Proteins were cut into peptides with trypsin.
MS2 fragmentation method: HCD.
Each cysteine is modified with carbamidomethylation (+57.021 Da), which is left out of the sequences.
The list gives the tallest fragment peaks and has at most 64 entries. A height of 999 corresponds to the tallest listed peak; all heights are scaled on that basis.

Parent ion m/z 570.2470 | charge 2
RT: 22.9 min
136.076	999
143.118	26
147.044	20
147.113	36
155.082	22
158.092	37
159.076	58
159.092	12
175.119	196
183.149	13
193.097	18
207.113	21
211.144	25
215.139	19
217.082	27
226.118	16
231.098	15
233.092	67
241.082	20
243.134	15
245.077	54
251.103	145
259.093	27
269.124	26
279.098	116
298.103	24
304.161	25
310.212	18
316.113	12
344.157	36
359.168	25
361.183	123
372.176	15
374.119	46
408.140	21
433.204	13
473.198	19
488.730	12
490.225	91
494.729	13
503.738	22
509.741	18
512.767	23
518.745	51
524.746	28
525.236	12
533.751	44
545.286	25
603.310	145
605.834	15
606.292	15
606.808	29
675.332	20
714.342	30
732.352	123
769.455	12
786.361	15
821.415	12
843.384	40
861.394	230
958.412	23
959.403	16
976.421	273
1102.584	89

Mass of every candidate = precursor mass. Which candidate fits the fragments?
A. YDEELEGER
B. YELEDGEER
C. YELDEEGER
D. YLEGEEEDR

A
Matched ions (b and y): 10 for A, 5 for B, 5 for C and 2 for D.

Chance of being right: 0.99
Assigned peaks:
mz,ion
136.076,Y immonium
976.421,y8+
861.394,y7+
175.119,y1+
603.310,y5+
251.103,a2+
361.183,y3+
732.352,y6+
279.098,b2+
490.225,y4+
245.077,internal DE
374.119,internal DEE
843.384,y7-H2O+
158.092,y1-NH3+
344.157,y3-NH3+
714.342,y6-H2O+
259.093,internal EE
217.082,internal DE-CO
304.161,y2+
298.103,internal EGE-H2O
958.412,y8-H2O+
408.140,b3+
241.082,internal EE-H2O
473.198,y4-NH3+
215.139,internal EL-CO
959.403,y8-NH3+
231.098,internal EE-CO
243.134,internal EL
372.176,internal EEL
316.113,internal EGE